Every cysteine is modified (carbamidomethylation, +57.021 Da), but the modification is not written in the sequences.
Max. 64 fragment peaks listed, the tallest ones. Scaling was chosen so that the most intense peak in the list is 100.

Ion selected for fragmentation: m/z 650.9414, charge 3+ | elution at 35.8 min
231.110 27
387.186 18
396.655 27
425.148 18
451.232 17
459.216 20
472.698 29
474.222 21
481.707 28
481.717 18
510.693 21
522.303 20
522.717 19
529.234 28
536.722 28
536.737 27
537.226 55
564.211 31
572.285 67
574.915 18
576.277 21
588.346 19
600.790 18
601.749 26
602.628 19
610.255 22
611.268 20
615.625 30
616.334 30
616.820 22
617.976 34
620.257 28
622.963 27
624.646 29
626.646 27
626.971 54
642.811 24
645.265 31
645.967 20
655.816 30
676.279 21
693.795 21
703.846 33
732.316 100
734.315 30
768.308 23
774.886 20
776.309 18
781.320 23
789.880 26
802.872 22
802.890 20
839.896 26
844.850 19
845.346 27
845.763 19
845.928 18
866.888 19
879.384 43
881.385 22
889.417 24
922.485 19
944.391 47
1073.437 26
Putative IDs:
#1 YVHHEDYQFCYSFR: very strong, 99%
PTMs: only the fixed ones
Elemental formula: C90H115N23O25S
Calculated monoisotopic mass: 1949.8155 Da
Mass error: -6.7 ppm
Intensity explained: 28%
Cleavages seen: 7 of 13
Measured neutral mass: 1949.802 Da
Interpreted peaks:
472.698: b7++
536.722: b8++
572.285: y4
601.749: b9-NH3++
610.255: b9++
645.265: parent-NH3+++
732.316: y5
776.309: y11++
781.320: b6
844.850: y12++
845.346: y12++ M+1
879.384: y6
944.391: b7

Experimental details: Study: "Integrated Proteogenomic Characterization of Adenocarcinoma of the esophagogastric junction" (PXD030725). Species: Homo sapiens. Sample details: material: esophagogastric junction tissue. enzyme=trypsin. The instrument was autoflex.